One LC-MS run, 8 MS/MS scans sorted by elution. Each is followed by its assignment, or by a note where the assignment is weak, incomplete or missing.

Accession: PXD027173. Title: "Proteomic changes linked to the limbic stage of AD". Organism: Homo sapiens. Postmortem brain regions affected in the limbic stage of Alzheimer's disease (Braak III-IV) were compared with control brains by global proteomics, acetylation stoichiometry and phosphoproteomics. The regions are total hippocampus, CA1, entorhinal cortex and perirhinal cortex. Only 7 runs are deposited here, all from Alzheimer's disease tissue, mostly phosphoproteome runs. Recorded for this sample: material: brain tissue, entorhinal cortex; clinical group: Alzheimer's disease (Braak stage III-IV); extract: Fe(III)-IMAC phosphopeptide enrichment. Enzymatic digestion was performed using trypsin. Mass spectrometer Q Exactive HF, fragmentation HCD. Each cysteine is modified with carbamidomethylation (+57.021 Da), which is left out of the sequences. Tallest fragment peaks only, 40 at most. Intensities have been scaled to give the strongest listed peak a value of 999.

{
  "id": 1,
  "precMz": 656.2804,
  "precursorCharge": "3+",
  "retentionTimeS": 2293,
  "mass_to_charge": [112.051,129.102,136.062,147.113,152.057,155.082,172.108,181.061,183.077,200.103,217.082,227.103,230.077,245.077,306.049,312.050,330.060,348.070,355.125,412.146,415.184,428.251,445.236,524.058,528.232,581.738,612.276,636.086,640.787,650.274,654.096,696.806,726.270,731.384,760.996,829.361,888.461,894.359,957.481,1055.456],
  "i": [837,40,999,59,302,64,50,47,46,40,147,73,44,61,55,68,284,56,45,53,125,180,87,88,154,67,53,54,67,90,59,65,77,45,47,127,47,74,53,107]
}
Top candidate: QAGDGEEGPAPEPHS[Phospho]PPSK
Reliability: probable, 90%
Modifications: phosphorylation on S15
Mass error: +4.5 ppm
Matched intensity: 30%
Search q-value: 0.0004
Species: Homo sapiens
Neutral mass: 1965.819 Da
Specificity: one end was not made by the enzyme
Peaks accounted for: 428.25 -> y4, 528.23 -> y9 2+, 829.36 -> y7, 415.18 -> y7 2+, 1055.46 -> y9, 650.27 -> precursor-H2O 3+, 726.27 -> b8-H2O, 894.36 -> b10-H2O, 640.79 -> y12 2+, 147.11 -> y1, 957.48 -> y9-H3PO4, 412.15 -> b5-NH3, 612.28 -> y11 2+, 172.11 -> a2, 183.08 -> b2-NH3, 731.38 -> y7-H3PO4, 355.13 -> b4-NH3, 230.08 -> internal GDG, 129.10 -> y1-H2O, 200.10 -> b2

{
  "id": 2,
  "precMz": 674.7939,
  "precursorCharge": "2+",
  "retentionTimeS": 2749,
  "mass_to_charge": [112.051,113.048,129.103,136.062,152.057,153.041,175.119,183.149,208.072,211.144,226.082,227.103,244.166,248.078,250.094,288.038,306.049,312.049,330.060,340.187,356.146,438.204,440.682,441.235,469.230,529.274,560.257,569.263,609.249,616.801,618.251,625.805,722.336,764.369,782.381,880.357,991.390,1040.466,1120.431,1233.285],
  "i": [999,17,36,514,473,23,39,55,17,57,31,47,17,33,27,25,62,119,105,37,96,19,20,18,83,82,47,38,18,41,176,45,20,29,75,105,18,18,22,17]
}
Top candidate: LPEEPSS[Phospho]PQER
Reliability: likely, 70%
Could also be: LPEEPS[Phospho]SPQER (unlikely, 30%)
Species: Homo sapiens
Neutral mass: 1347.573 Da
Peaks accounted for (first sequence): 618.25 -> y10 2+, 880.36 -> y7, 356.15 -> internal PEE, 469.23 -> b4, 529.27 -> y4, 782.38 -> y7-H3PO4, 211.14 -> b2, 183.15 -> a2, 625.81 -> precursor-H3PO4 2+, 175.12 -> y1, 569.26 -> y10-H3PO4 2+, 340.19 -> b3, 1120.43 -> y9-H2O, 440.68 -> y7 2+, 722.34 -> b7-H3PO4, 991.39 -> y8-H2O, 1040.47 -> y9-H3PO4, 441.24 -> a4, 609.25 -> y10-H2O 2+

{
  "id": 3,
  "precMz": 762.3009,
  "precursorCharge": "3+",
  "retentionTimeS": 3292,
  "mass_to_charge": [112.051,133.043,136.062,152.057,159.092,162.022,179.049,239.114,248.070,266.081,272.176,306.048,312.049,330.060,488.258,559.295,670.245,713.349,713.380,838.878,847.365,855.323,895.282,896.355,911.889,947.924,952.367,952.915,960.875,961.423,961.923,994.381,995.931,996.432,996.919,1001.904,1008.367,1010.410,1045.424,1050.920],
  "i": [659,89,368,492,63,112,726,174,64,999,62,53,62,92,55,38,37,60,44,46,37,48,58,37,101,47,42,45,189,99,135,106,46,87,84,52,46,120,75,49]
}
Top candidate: THS[Phospho]ESSEGLGQVNHTM[Oxidation]EVSC
Reliability: unlikely, 35%
Could also be: THSES[Phospho]SEGLGQVNHTM[Oxidation]EVSC (unlikely, 30%); THSESS[Phospho]EGLGQVNHTM[Oxidation]EVSC (unlikely, 25%)
Species: Homo sapiens
Neutral mass: 2283.881 Da
Peaks accounted for (first sequence): 266.08 -> y2, 179.05 -> y1, 960.88 -> b17 2+, 239.11 -> b2, 961.92 -> b18-H3PO4 2+ 13C, 1010.41 -> b18 2+, 911.89 -> b17-H3PO4 2+, 961.42 -> b18-H3PO4 2+, 133.04 -> imm. C(cam), 248.07 -> y2-H2O, 895.28 -> b8, 1001.90 -> b18-NH3 2+, 1008.37 -> b9, 952.37 -> b17-NH3 2+, 896.36 -> b16 2+, 847.37 -> b16-H3PO4 2+

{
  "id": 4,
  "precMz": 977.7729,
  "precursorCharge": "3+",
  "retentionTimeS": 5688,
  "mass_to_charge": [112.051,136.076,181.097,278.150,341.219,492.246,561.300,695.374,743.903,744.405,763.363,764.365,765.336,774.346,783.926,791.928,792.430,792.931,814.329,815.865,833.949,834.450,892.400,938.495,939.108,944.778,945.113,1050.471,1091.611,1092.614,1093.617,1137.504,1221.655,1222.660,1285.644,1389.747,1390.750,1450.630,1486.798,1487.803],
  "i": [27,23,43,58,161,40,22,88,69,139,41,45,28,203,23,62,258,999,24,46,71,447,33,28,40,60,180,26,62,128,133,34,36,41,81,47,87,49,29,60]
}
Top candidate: SVLVHSSVETYT[Phospho]PPDTSSASEDEGSLR picked at isotope +1
Reliability: probable, 85%
Could also be: something unlisted (unlikely, 15%)
Modifications: phosphorylation on T12
Matched intensity: 20%
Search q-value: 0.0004
Species: Homo sapiens
Neutral mass: 2930.297 Da (M+1 peak)
Peaks accounted for: 774.35 -> y15 2+, 945.11 -> precursor-H3PO4 3+ 13C, 1285.64 -> b12-H3PO4, 944.78 -> precursor-H3PO4 3+, 1450.63 -> y14, 815.87 -> y16-H3PO4 2+, 1137.50 -> y11, 892.40 -> y8, 938.50 -> b9, 765.34 -> y15-H2O 2+, 1050.47 -> y10, 136.08 -> imm. Y, 561.30 -> y5

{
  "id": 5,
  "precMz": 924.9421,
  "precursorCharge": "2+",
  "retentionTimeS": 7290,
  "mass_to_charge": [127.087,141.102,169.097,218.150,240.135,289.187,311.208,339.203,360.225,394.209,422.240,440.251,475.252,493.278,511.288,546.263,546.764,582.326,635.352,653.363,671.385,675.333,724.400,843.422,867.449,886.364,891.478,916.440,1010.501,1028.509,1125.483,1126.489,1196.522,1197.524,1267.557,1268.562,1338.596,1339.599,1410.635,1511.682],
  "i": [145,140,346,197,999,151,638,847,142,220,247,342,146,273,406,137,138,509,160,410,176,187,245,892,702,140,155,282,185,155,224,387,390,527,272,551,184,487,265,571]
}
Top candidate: PAAVTAAAATT[Phospho]PAAEDAAAK
Reliability: probable, 85%
Could also be: PAAVTAAAAT[Phospho]TPAAEDAAAK (unlikely, 15%)
Modifications: phosphorylation on T11
Mass error: +1.6 ppm
Matched intensity: 65%
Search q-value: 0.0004
Species: Homo sapiens
Neutral mass: 1847.870 Da
Specificity: one end was not made by the enzyme
Peaks accounted for (first sequence): 240.14 -> b3, 843.42 -> y9, 339.20 -> b4, 311.21 -> a4, 1197.52 -> y12 13C, 582.33 -> b7, 653.36 -> b8, 511.29 -> b6, 1196.52 -> y12, 169.10 -> b2, 440.25 -> b5, 493.28 -> b6-H2O, 1267.56 -> y13, 422.24 -> b5-H2O, 724.40 -> b9, 1125.48 -> y11, 218.15 -> y2, 675.33 -> y7, 1338.60 -> y14, 635.35 -> b8-H2O, 289.19 -> y3, 475.25 -> y5, 360.23 -> y4, 141.10 -> a2

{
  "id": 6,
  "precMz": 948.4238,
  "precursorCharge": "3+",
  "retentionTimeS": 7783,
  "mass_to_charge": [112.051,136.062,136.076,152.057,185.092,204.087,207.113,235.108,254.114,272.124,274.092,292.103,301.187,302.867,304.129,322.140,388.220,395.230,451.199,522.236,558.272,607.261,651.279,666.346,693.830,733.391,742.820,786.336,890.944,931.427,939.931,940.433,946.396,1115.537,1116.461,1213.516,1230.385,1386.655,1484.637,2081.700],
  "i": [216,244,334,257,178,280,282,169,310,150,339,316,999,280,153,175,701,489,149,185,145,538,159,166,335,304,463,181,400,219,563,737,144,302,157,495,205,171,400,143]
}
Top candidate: AYSYFASSSPPLSPSSPSES[Phospho]PTFSPGK picked at isotope +1
Reliability: likely, 80%
Could also be: AYSYFASSSPPLSPSSPS[Phospho]ESPTFSPGK picked at isotope +1 (unlikely, 10%)
Species: Homo sapiens
Neutral mass: 2842.250 Da (M+1 peak)
Peaks accounted for (first sequence): 301.19 -> y3, 940.43 -> y18 2+ 13C, 388.22 -> y4, 939.93 -> y18 2+, 607.26 -> y11 2+, 1213.52 -> y11, 395.23 -> internal SPPL, 742.82 -> y14 2+, 890.94 -> y18-H3PO4 2+, 1484.64 -> y14, 693.83 -> y14-H3PO4 2+, 136.08 -> imm. Y, 254.11 -> internal SSP-H2O, 733.39 -> y7, 1115.54 -> y11-H3PO4, 207.11 -> a2, 786.34 -> y15 2+, 185.09 -> internal SP, 322.14 -> b3, 1386.66 -> y14-H3PO4, 235.11 -> b2, 1116.46 -> y10, 304.13 -> b3-H2O, 272.12 -> internal SSP, 558.27 -> y11-H3PO4 2+, 946.40 -> b9-H2O

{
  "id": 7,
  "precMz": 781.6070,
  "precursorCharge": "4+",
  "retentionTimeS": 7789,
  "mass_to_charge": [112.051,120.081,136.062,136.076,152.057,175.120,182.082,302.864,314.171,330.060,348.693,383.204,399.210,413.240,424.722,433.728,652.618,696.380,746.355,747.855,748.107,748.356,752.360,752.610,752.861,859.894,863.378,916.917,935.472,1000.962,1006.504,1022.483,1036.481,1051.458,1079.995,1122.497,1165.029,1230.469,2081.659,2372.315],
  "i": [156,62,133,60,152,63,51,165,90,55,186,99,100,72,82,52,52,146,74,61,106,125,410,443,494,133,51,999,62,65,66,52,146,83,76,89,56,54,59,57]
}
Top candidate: AT[Phospho]VVVEATEPEPSGSIANPAASTS[Phospho]PSLSHR picked at isotope +1
Reliability: unlikely, 30%
Could also be: ATVVVEATEPEPS[Phospho]GSIANPAASTS[Phospho]PSLSHR picked at isotope +1 (unlikely, 10%); ATVVVEATEPEPSGS[Phospho]IANPAASTS[Phospho]PSLSHR picked at isotope +1 (unlikely, 10%); ATVVVEAT[Phospho]EPEPSGSIANPAASTS[Phospho]PSLSHR picked at isotope +1 (unlikely, 5%); something unlisted (possible, 45%)
Neutral mass: 3122.399 Da (M+1 peak)
Peaks accounted for (first sequence): 348.69 -> y6 2+, 696.38 -> y6, 399.21 -> y3, 383.20 -> y7-H3PO4 2+, 1122.50 -> y10, 1051.46 -> y9, 175.12 -> y1, 433.73 -> y8-H3PO4 2+, 863.38 -> y7

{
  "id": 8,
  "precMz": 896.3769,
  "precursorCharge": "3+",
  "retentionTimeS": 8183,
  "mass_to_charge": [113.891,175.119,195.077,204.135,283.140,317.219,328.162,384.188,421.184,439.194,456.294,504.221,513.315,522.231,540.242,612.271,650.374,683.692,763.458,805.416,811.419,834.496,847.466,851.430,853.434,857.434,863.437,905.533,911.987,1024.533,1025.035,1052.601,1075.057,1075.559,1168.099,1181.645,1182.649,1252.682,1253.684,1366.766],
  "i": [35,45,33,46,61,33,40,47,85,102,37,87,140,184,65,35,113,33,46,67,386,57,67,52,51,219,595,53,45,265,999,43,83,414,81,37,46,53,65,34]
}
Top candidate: no reliable match
Neutral mass: 2686.109 Da